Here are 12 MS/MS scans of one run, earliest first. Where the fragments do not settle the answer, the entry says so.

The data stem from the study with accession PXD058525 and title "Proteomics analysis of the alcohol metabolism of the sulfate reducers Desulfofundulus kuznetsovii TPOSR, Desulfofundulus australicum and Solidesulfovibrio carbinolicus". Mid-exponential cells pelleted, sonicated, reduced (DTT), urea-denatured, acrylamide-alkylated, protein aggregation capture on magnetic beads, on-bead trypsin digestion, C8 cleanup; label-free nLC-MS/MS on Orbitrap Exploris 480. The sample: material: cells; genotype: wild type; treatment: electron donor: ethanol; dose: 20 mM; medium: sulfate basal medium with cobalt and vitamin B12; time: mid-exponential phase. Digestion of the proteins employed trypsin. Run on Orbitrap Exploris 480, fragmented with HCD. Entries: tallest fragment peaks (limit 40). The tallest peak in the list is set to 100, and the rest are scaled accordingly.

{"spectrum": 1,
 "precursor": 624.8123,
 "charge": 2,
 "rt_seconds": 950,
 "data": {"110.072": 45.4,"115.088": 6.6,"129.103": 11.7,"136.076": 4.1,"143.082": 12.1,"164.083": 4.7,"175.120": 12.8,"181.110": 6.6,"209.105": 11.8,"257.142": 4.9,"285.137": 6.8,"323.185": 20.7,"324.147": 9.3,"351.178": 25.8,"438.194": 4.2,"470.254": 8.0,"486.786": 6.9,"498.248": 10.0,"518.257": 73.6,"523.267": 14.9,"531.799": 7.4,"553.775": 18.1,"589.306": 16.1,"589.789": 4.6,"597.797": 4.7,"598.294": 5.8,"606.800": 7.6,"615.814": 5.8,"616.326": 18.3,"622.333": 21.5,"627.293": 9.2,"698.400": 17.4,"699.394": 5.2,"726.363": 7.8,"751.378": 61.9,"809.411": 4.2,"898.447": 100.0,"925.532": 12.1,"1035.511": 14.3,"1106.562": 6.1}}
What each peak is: 175.120 is y_1 +R, 523.267 is y_4 +ANY, 622.333 is y_5 +V, 751.378 is y_6 +E, 898.447 is y_7 +F, 1035.511 is y_8 +H, 518.257 is y_8^2, 553.775 is y_9^2 +A, 143.082 is b_2 +AA, 351.178 is b_4 +AH, 498.248 is b_5 +F, 627.293 is b_6 +E, 726.363 is b_7 +V, 115.088 is a_2, 323.185 is a_4, 470.254 is a_5, 615.814 is parent-H2O^2, 181.110 is internal AH-CO, 209.105 is internal AH, 257.142 is internal HF-CO, 285.137 is internal HF, 110.072 is immonium H, 136.076 is immonium Y
Proposed peptide: AAAHFEVANYR
Confidence: confident, 99%
Competing matches: none found
Monoisotopic mass: 1247.6047 Da
Precursor error: +4.3 ppm
Bonds covered: 7 of 10

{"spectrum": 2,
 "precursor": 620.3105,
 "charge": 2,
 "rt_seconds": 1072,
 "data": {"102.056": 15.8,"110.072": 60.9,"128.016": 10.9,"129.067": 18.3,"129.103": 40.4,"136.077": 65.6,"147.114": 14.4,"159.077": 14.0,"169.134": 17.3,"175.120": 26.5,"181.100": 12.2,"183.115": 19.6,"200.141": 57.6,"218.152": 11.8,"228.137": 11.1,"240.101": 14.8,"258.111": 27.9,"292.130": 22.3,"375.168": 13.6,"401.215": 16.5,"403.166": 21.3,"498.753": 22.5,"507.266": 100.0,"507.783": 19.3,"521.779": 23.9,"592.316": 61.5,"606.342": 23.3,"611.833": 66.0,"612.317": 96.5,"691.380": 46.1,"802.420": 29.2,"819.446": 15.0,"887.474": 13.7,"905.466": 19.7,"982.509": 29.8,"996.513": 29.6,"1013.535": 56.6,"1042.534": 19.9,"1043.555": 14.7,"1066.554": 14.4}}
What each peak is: 147.114 is y_1 +K, 218.152 is y_2 +A, 592.316 is y_6, 691.380 is y_7 +V, 819.446 is y_8 +Q, 982.509 is y_9 +Y, 258.111 is b_2 +EQ, 129.103 is y_1-H2O, 200.141 is y_2-H2O, 802.420 is y_8-NH3, 401.215 is y_8-H2O^2, 240.101 is b_2-H2O, 403.166 is b_3-H2O, 102.056 is a_1, 136.077 is immonium Y
Proposed peptide: EQYQVGSMVAK
Confidence: confident, 99%
Competing matches: none found
Monoisotopic mass: 1238.5965 Da
Precursor error: +8.0 ppm
Bonds covered: 6 of 10

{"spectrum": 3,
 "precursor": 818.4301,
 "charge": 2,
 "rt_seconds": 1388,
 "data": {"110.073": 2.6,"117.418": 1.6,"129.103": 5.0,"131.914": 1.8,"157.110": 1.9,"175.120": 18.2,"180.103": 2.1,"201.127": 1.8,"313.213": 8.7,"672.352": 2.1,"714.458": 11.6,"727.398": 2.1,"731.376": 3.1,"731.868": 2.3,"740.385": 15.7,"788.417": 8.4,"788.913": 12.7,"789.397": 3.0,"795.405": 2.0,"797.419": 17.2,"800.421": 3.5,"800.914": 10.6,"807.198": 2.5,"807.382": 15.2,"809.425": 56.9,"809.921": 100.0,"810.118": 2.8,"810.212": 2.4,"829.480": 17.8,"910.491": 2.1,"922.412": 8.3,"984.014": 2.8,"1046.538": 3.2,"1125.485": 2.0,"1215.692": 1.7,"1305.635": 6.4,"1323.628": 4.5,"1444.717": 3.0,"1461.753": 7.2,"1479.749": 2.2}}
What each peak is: 175.120 is y_1 +R, 714.458 is y_6, 829.480 is y_7 +D, 1479.749 is y_12, 740.385 is y_12^2, 313.213 is b_2 +RR, 807.382 is b_6, 922.412 is b_7 +D, 1461.753 is b_12, 731.376 is b_12^2, 157.110 is y_1-H2O, 1305.635 is y_11-H2O, 731.868 is y_12-NH3^2, 1444.717 is b_12-NH3, 809.425 is parent-H2O^2, 809.921 is parent-NH3^2
Proposed peptide: RRESYDDLIALER
Confidence: fairly confident, 90%
Competing matches: none found
Monoisotopic mass: 1634.8376 Da
Precursor error: +4.9 ppm
Bonds covered: 5 of 12

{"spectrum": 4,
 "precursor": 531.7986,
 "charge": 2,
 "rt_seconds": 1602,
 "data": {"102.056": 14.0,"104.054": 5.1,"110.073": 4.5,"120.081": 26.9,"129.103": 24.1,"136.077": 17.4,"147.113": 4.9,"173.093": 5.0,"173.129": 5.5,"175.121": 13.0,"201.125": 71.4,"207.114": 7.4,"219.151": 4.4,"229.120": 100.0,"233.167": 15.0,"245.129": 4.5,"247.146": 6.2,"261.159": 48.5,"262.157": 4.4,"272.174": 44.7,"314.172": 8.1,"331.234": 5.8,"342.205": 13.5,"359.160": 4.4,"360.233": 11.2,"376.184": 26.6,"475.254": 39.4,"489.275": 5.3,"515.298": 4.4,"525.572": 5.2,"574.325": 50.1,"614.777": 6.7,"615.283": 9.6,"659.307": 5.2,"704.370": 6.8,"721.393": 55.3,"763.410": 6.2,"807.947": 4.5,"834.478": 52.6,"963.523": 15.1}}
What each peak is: 147.113 is y_1 +K, 261.159 is y_2 +N, 376.184 is y_3 +D, 475.254 is y_4 +V, 574.325 is y_5 +V, 721.393 is y_6 +F, 834.478 is y_7 +L, 963.523 is y_8 +E, 229.120 is b_2 +VE, 342.205 is b_3 +L, 489.275 is b_4 +F, 129.103 is y_1-H2O, 359.160 is y_3-NH3, 704.370 is y_6-NH3, 201.125 is a_2, 219.151 is internal FV-CO, 247.146 is internal FV, 314.172 is internal VVD, 360.233 is internal LFV, 102.056 is immonium E, 120.081 is immonium F
Proposed peptide: VELFVVDNK
Confidence: confident, 99%
Competing matches: none found
Monoisotopic mass: 1061.5757 Da
Precursor error: +6.5 ppm
Bonds covered: 8 of 8

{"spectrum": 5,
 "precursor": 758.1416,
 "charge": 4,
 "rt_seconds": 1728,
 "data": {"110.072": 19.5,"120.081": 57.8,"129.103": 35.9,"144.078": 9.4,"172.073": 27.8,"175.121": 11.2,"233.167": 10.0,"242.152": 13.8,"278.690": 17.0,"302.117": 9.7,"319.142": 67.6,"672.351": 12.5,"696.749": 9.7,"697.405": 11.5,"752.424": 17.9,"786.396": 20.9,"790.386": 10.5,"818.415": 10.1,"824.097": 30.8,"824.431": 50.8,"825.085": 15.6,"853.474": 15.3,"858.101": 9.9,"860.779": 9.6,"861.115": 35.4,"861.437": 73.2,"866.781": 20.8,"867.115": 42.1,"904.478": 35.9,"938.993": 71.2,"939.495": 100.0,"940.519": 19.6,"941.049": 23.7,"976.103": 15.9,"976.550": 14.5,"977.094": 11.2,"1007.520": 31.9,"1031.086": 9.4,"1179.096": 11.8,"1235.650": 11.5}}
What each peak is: 278.690 is y_4^2, 938.993 is y_16^2, 1007.520 is y_17^2 +H, 1179.096 is y_20^2 +DEV, 786.396 is y_20^3, 1235.650 is y_21^2 +I, 824.097 is y_21^3, 866.781 is y_22^3 +Q, 904.478 is y_23^3 +L, 172.073 is b_2 +NG, 319.142 is b_3 +F, 129.103 is y_1-H2O, 302.117 is b_3-NH3, 144.078 is a_2, 242.152 is internal LQ, 110.072 is immonium H, 120.081 is immonium F, 824.431 is y_21^3 M+1, 867.115 is y_22^3 M+1, 939.495 is y_16^2 M+1
Proposed peptide: NGFLQIDEVHPEYYQIVQAGGDRRPK
Confidence: fairly confident, 90%
Competing matches: none found
Monoisotopic mass: 3028.5155 Da
Precursor error: +7.2 ppm
Bonds covered: 8 of 25

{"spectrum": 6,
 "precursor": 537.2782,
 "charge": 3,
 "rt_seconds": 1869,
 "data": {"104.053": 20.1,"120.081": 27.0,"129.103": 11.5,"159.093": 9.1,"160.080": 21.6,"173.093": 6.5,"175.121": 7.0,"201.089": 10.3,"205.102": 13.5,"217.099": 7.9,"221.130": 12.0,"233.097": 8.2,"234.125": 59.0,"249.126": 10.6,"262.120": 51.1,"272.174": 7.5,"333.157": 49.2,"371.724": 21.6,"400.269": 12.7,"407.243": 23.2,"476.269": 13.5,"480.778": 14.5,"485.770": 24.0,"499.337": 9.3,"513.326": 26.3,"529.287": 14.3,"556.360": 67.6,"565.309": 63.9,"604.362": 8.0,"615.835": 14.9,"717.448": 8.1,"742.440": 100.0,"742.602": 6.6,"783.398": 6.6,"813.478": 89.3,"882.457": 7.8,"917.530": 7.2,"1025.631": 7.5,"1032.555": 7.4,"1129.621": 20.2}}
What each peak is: 175.121 is y_1 +R, 476.269 is y_4 +GLM, 604.362 is y_5 +K, 717.448 is y_6 +L, 917.530 is y_8 +AE, 1032.555 is y_9 +D, 1129.621 is y_10 +P, 565.309 is y_10^2, 615.835 is y_11^2 +T, 233.097 is b_2 +MT, 205.102 is a_2, 104.053 is immonium M, 120.081 is immonium F
Proposed peptide: MTFTPDAELKGLMR
Confidence: confident, 99%
Competing matches: none found
Monoisotopic mass: 1608.8004 Da
Precursor error: +7.7 ppm
Bonds covered: 9 of 13

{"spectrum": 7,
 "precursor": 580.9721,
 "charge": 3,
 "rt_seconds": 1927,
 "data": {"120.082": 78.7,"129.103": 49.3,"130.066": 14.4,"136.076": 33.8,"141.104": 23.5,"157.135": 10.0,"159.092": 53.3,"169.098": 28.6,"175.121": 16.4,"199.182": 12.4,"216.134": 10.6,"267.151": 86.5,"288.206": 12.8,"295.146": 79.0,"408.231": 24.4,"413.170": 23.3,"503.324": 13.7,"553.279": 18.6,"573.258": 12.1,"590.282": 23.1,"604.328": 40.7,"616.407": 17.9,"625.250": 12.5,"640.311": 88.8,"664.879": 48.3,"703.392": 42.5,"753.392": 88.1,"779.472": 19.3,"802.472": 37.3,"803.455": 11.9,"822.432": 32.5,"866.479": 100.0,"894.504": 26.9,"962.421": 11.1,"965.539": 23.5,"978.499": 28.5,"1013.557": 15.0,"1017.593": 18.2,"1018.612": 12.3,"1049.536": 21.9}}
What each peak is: 503.324 is y_4, 616.407 is y_5 +L, 779.472 is y_6 +Y, 894.504 is y_7 +D, 965.539 is y_8 +A, 590.282 is b_5, 962.421 is b_8 +WAD, 129.103 is y_1-H2O, 573.258 is b_5-NH3, 136.076 is immonium Y, 159.092 is immonium W
Proposed peptide: KMMQAWADYLDKLK
Confidence: fairly confident, 90%
Competing matches: none found
Monoisotopic mass: 1739.8739 Da
Precursor error: +11.8 ppm
Bonds covered: 6 of 13
Looks chimeric with: FFLLSSQYR (2+), giving 175.121 is y_1, 295.146 is b_2, 408.231 is b_3, 553.279 is y_4, 640.311 is y_5, 753.392 is y_6, 866.479 is y_7

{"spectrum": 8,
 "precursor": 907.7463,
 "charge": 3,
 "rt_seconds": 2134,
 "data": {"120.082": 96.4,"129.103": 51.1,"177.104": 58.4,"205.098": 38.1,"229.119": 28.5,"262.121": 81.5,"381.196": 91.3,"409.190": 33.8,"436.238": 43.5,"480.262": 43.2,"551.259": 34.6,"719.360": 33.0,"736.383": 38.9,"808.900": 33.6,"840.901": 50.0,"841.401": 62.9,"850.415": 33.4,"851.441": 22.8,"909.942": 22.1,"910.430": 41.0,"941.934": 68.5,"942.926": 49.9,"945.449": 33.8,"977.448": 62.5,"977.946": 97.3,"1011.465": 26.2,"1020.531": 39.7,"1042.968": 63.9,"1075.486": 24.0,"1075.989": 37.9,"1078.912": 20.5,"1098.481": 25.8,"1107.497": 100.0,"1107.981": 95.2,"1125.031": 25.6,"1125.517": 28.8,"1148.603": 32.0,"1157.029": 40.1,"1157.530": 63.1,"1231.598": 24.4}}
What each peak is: 436.238 is y_4, 551.259 is y_5 +D, 736.383 is y_7 +GK, 850.415 is y_8 +N, 1020.531 is y_10 +GL, 1148.603 is y_11 +Q, 719.360 is y_14^2 +AAM[Oxidation], 840.901 is y_17^2 +GAD, 941.934 is y_19^2 +SD, 977.448 is y_20^2 +A, 1042.968 is y_21^2 +M, 1107.497 is y_22^2 +E, 1157.029 is y_23^2 +V, 205.098 is b_2 +GF, 262.121 is b_3 +G, 409.190 is b_4 +F, 808.900 is y_17-CH4SO^2, 945.449 is y_20-CH4SO^2, 1075.486 is y_22-CH4SO^2, 1098.481 is y_22-H2O^2, 1125.031 is y_23-CH4SO^2, 177.104 is a_2, 381.196 is a_4, 229.119 is internal VE, 120.082 is immonium F, 841.401 is y_17^2 M+1, 977.946 is y_20^2 M+1, 1075.989 is y_22-CH4SO^2 M+1, 1157.530 is y_23^2 M+1
Proposed peptide: GFGFVEMASDGADAAM[Oxidation]QGLNGKDFGGR
Confidence: confident, 99%
Competing matches: none found
Monoisotopic mass: 2720.1959 Da
Precursor error: +7.8 ppm
Bonds covered: 15 of 26

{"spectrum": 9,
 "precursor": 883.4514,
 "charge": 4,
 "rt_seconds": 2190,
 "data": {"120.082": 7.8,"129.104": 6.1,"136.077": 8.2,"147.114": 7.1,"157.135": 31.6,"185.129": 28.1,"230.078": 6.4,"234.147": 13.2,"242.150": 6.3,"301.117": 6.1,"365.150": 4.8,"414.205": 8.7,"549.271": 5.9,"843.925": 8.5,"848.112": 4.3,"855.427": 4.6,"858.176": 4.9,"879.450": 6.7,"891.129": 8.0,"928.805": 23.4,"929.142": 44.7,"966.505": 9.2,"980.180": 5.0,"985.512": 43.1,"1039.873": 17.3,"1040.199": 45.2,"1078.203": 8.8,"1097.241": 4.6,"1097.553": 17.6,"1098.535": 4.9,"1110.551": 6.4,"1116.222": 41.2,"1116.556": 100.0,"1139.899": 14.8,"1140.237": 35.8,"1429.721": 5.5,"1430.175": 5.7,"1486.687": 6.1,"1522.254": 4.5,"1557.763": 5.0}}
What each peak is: 147.114 is y_1 +K, 234.147 is y_2 +S, 843.925 is y_16^2, 848.112 is y_24^3, 928.805 is y_26^3 +NQ, 966.505 is y_27^3 +I, 985.512 is y_28^3 +G, 1039.873 is y_29^3 +Y, 1078.203 is y_30^3 +D, 1116.222 is y_32^3 +GG, 1139.899 is y_33^3 +A, 185.129 is b_2 +LA, 242.150 is b_3 +G, 414.205 is b_5 +GD, 129.104 is y_1-H2O, 157.135 is a_2, 230.078 is internal GGD, 301.117 is internal AGGD, 120.082 is immonium F, 136.077 is immonium Y, 929.142 is y_26^3 M+1, 1040.199 is y_29^3 M+1, 1116.556 is y_32^3 M+1, 1140.237 is y_33^3 M+1
Proposed peptide: LAGGDYGINQFAVLRPGDRYGQTMGDAFALAASK
Confidence: fairly confident, 90%
Competing matches: none found
Monoisotopic mass: 3529.7412 Da
Precursor error: +10.0 ppm
Bonds covered: 12 of 33

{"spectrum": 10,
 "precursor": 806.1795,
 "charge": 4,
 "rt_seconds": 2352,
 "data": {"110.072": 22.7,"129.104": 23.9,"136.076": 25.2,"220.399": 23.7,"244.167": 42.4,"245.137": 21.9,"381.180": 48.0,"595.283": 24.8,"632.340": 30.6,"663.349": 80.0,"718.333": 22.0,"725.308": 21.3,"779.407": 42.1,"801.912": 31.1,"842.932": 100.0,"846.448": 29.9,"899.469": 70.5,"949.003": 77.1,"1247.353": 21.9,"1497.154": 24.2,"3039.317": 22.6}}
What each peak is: 244.167 is y_2 +PK, 632.340 is y_6, 846.448 is y_8 +DV, 663.349 is y_13^2, 245.137 is b_2 +ML, 842.932 is b_14^2, 899.469 is b_15^2 +I, 949.003 is b_16^2 +V, 129.104 is y_1-H2O, 801.912 is parent-NH3^4, 381.180 is internal PPAD, 110.072 is immonium H
Proposed peptide: MLLFAHGFNIHFQQIVPPADVDVAM[Oxidation]VAPK
Confidence: tentative, 60%
Competing matches: none found

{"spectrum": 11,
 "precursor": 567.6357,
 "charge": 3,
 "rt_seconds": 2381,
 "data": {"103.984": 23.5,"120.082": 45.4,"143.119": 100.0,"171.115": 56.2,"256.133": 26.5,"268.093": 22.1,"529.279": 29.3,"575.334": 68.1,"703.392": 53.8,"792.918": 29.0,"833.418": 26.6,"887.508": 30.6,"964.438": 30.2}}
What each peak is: 575.334 is y_4, 703.392 is y_5 +Q, 887.508 is y_7 +AL, 171.115 is b_2 +AV, 143.119 is a_2, 529.279 is internal LQTW
Proposed peptide: AVSPAMDAAALQTWLR
Confidence: fairly confident, 90%
Competing matches: none found
Monoisotopic mass: 1699.8716 Da
Precursor error: +8.0 ppm
Bonds covered: 4 of 15

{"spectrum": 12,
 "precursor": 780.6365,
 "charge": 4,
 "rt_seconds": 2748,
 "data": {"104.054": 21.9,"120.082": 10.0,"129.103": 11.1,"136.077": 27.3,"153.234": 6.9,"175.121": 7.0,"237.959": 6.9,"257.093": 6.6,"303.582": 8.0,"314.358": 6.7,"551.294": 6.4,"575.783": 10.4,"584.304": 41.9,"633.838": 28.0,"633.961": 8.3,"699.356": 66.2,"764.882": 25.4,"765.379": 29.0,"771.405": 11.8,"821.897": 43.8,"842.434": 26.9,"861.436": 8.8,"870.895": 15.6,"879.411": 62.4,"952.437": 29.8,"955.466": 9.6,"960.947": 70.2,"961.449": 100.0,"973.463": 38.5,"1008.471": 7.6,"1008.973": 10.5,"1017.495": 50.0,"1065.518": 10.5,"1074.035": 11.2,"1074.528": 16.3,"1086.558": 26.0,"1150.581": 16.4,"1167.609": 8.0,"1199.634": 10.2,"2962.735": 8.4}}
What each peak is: 175.121 is y_1 +R, 1167.609 is y_9, 584.304 is y_9^2, 633.838 is y_10^2 +V, 699.356 is y_11^2 +M, 764.882 is y_12^2 +M, 821.897 is y_13^2 +N, 879.411 is y_14^2 +D, 960.947 is y_15^2 +Y, 1017.495 is y_16^2 +I, 1074.035 is y_17^2 +I, 771.405 is b_7, 842.434 is b_8 +A, 973.463 is b_9 +M, 1086.558 is b_10 +I, 1199.634 is b_11 +I, 1150.581 is y_9-NH3, 575.783 is y_9-NH3^2, 870.895 is y_14-NH3^2, 952.437 is y_15-NH3^2, 1008.471 is y_16-H2O^2, 1008.973 is y_16-NH3^2, 1065.518 is y_17-NH3^2, 955.466 is b_9-H2O, 104.054 is immonium M, 136.077 is immonium Y, 765.379 is y_12^2 M+1, 961.449 is y_15^2 M+1, 1074.528 is y_17^2 M+1
Proposed peptide: EKLDDAVAMIIYDNMMVPGINERYYR
Confidence: fairly confident, 90%
Competing matches: none found
Monoisotopic mass: 3118.4926 Da
Precursor error: +7.8 ppm
Bonds covered: 12 of 25